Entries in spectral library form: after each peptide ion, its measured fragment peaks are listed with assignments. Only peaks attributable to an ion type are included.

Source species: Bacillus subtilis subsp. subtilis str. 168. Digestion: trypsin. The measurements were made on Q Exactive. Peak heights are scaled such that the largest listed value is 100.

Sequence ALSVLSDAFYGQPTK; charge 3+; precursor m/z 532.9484
101.071 : 4 Imm-Q, 120.081 : 100 Imm-F, 129.102 : 9 y1-H2O, 130.086 : 6 y1-NH3, 136.076 : 76 Imm-Y, 147.113 : 13 y1, 157.134 : 49 a2, 159.113 : 24 internal SV-CO
185.128 : 15 b2, 187.107 : 14 internal SV, 199.107 : 6 internal PT, 201.124 : 5 internal LS, 203.066 : 5 internal SD, 248.160 : 5 y2, 254.150 : 10 b3-H2O, 272.160 : 5 b3
316.151 : 4 internal LSD, 327.202 : 5 y3-H2O, 345.213 : 55 y3, 353.220 : 9 b4-H2O, 530.294 : 30 y5, 693.357 : 34 y6, 840.421 : 9 y7, 911.455 : 3 y8
1113.515 : 6 y10
Conf.: 99%

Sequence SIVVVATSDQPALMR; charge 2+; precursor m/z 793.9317
171.149 : 21 internal VV-CO, 173.128 : 44 a2, 175.119 : 21 y1, 199.145 : 15 internal VV, 201.124 : 75 b2, 282.182 : 9 b3-H2O, 300.192 : 100 b3, 381.248 : 9 b4-H2O
399.260 : 44 b4, 587.332 : 14 y5, 715.390 : 10 y6, 917.446 : 20 y8, 1018.499 : 39 y9, 1089.530 : 60 y10, 1188.613 : 50 y11
Conf.: 99%

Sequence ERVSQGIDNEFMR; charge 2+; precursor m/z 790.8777
120.081 : 1 Imm-F, 175.119 : 5 y1, 269.124 : 2 b2-NH3, 286.151 : 1 b2, 453.228 : 3 y3, 696.315 : 7 y5, 885.445 : 6 b8, 981.443 : 2 y8
1128.534 : 2 b10, 1196.538 : 2 y10, 1295.600 : 2 y11, 1406.625 : 1 b12, 1451.711 : 4 y12, 1580.750 : 100 parent
Conf.: 99%

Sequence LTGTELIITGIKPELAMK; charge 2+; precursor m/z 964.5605
129.103 : 22 y1-H2O, 147.114 : 16 y1, 215.139 : 13 b2, 254.150 : 11 b3-H2O, 278.154 : 16 y2, 355.198 : 13 b4-H2O, 385.244 : 9 internal IITG, 401.206 : 12 internal GTEL
462.274 : 13 y4, 484.238 : 14 b5-H2O, 502.252 : 25 b5, 587.340 : 13 a6, 597.321 : 29 b6-H2O, 615.336 : 34 b6, 688.370 : 45 y6, 710.413 : 17 b7-H2O
728.419 : 22 b7, 817.471 : 9 b16-NH3++, 986.574 : 49 y9, 1087.631 : 62 y10, 1200.700 : 100 y11, 1313.782 : 44 y12, 1426.872 : 10 y13
Conf.: 99%

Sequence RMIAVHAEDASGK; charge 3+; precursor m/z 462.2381
110.072 : 100 Imm-H, 129.102 : 44 y1-H2O, 130.086 : 19 y1-NH3, 147.112 : 29 y1, 204.133 : 12 y2, 209.104 : 7 internal HA, 291.165 : 11 y3, 472.271 : 20 b4
543.341 : 20 a5, 571.342 : 38 b5, 677.309 : 12 y7
Conf.: 99%